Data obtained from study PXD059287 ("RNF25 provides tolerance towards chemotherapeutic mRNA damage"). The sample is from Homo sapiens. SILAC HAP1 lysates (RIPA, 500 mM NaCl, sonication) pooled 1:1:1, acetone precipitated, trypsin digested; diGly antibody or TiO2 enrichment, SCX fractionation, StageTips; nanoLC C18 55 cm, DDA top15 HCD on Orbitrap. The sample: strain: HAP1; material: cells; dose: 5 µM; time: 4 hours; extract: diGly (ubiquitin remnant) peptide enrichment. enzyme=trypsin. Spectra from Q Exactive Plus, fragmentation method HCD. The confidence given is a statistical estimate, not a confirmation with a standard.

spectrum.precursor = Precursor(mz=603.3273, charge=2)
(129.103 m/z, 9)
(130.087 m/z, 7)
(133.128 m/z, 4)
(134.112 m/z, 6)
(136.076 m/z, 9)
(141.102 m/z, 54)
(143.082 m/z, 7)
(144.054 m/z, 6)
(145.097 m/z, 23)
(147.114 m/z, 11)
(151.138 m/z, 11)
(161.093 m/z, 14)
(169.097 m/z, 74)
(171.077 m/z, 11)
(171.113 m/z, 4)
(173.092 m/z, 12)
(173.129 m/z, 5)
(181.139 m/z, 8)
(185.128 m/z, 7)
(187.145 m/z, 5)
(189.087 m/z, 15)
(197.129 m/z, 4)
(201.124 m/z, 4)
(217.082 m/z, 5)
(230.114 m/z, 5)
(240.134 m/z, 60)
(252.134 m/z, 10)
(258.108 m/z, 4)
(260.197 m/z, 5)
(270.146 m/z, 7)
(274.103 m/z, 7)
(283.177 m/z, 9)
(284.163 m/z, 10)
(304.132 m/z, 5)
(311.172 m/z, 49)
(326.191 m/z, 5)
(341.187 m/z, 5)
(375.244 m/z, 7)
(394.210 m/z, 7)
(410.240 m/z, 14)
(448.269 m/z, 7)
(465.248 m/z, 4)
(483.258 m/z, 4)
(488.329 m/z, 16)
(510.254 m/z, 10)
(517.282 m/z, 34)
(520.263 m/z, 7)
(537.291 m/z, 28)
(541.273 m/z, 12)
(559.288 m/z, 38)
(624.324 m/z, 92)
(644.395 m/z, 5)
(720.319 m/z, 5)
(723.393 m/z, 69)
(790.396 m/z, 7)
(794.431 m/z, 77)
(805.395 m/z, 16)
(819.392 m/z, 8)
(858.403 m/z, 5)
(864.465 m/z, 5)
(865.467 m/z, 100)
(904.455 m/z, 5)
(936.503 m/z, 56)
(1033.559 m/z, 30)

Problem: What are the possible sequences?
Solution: TAPAAAVSPMQR[Label:13C(6)] [99%]

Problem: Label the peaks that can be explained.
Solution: 141.102: internal AP-CO, 143.082: internal AA, 145.097: a2, 169.097: internal AP, 171.113: internal AV, 173.092: b2, 181.139: y1, 240.134: internal APA, 252.134: b3-H2O, 270.146: b3, 284.163: internal VSP, 311.172: internal APAA, 341.187: b4, 394.210: b5-H2O, 410.240: internal PAAAV, 465.248: b6-H2O, 483.258: b6, 517.282: y10²⁺, 520.263: y4-NH3, 537.291: y4, 624.324: y5, 723.393: y6, 794.431: y7, 865.467: y8, 936.503: y9, 1033.559: y10